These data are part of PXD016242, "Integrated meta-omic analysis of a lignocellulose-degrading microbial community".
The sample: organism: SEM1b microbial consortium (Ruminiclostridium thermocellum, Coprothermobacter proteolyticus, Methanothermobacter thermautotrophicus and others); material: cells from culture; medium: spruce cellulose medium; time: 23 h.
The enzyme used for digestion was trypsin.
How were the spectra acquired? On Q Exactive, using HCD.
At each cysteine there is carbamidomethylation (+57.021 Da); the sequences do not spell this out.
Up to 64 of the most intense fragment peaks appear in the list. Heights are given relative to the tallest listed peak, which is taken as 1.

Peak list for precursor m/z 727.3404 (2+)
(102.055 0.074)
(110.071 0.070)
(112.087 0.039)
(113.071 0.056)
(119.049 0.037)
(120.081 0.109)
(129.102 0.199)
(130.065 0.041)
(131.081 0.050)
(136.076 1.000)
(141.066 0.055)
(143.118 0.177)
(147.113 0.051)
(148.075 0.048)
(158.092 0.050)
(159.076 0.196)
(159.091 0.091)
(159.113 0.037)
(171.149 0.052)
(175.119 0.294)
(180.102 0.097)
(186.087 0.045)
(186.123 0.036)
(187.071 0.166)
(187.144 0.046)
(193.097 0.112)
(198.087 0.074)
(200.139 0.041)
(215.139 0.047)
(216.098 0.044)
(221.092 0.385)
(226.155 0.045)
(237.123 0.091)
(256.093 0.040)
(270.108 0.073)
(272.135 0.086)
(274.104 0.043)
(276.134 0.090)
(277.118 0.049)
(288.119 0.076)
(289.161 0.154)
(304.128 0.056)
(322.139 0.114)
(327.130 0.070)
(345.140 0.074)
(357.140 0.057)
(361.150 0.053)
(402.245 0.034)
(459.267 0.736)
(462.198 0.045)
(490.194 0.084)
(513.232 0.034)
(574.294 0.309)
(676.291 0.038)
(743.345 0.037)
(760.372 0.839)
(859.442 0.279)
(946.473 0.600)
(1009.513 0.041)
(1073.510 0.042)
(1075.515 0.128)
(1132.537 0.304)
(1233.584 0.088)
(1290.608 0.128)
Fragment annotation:
175.119,y1 +R
289.161,y2 +N
402.245,y3 +I
459.267,y4 +G
574.294,y5 +D
760.372,y6 +W
859.442,y7 +V
946.473,y8 +S
1075.515,y9 +Q[Deamidated]
1132.537,y10 +G
1233.584,y11 +T
1290.608,y12 +G
221.092,b2 +YG
322.139,b3 +T
158.092,y1-17
272.135,y2-17
743.345,y6-17
304.128,b3-18
361.150,b4-18
490.194,b5-18
676.291,b7-18
193.097,a2
131.081,internal GT-28
141.066,internal GT-18
159.076,internal GT
187.071,internal GQ[Deamidated]
198.087,internal GTG-18
216.098,internal GTG
256.093,internal GQ[Deamidated]S-18
270.108,internal TGQ[Deamidated]-18
274.104,internal GQ[Deamidated]S
288.119,internal TGQ[Deamidated]
345.140,internal GTGQ[Deamidated]
112.087,immonium R-17
136.076,immonium Y
159.091,immonium W
Suggested sequence: YGTGQ[Deamidated]SVWDGINR, 99%
Formula: C63H92N18O22
Monoisotopic mass: 1452.6634 Da
Bond coverage: 12 of 12
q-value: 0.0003
Residues the ladder does not order: none